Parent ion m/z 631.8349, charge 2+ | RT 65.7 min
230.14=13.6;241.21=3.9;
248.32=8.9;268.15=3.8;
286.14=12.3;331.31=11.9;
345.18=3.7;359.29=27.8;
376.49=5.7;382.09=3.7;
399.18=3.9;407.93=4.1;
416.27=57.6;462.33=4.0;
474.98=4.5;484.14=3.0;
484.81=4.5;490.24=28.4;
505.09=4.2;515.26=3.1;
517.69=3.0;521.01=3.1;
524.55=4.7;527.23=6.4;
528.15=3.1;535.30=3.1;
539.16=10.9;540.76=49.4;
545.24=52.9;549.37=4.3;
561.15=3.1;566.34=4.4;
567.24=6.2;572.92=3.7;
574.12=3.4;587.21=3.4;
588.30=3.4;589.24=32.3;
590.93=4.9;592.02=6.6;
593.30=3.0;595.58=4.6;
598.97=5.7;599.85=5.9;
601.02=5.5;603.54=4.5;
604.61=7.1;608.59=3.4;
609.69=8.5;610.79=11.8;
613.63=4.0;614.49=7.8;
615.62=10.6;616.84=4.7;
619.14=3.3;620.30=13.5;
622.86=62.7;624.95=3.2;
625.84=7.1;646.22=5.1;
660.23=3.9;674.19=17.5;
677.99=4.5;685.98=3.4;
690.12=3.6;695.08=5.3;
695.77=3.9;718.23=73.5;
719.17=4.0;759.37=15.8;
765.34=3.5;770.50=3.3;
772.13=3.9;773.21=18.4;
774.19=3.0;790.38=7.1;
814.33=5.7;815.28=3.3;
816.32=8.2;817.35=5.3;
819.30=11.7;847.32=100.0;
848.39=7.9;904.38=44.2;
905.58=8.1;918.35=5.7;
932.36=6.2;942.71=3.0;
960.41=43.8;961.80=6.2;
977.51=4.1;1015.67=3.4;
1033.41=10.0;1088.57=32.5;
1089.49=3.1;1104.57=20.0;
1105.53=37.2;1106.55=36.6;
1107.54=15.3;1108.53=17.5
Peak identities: 416.27: y3 +IQR; 545.24: y4 +E; 674.19: y5 +E; 773.21: y6 +V; 904.38: y7 +M; 359.29: b1 +[TMT6plex]-E; 490.24: b2 +M; 589.24: b3 +V; 718.23: b4 +E; 847.32: b5 +E; 960.41: b6 +I; 1088.57: b7 +Q; 286.14: y2-NH3; 399.18: y3-NH3; 527.23: y4-H2O; 331.31: a1; 462.33: a2; 819.30: a5; 622.86: precursor-H2O 2+; 719.17: b4 isotope; 774.19: y6 isotope; 848.39: b5 isotope; 1089.49: b7 isotope
Shortlist:
  [TMT6plex]-EMVEEIQR (0.99)
Modified residues: a TMT 6/10/11-plex tag on the N-terminus
Chemical formula: C50[13C]4H92N13[15N]O18S
Monoisotopic mass: 1261.6539 Da
Bonds covered: 7 of 7
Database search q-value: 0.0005
Protein: IQ calmodulin-binding motif protein (PAPYR_1826, A0ABQ8URD3)
Taxon: Paratrimastix pyriformis
Order taken from the database: none

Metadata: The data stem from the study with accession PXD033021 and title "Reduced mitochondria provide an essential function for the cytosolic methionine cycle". Source organism: Paratrimastix pyriformis. Sample conditions: material: cells; tmt channels: differential centrifugation subcellular fractions (LOPIT). Cleaved with trypsin. The mass spectrometer used was Orbitrap Fusion, with CID as the fragmentation method. Expect fragment mass errors of up to 0.5 m/z.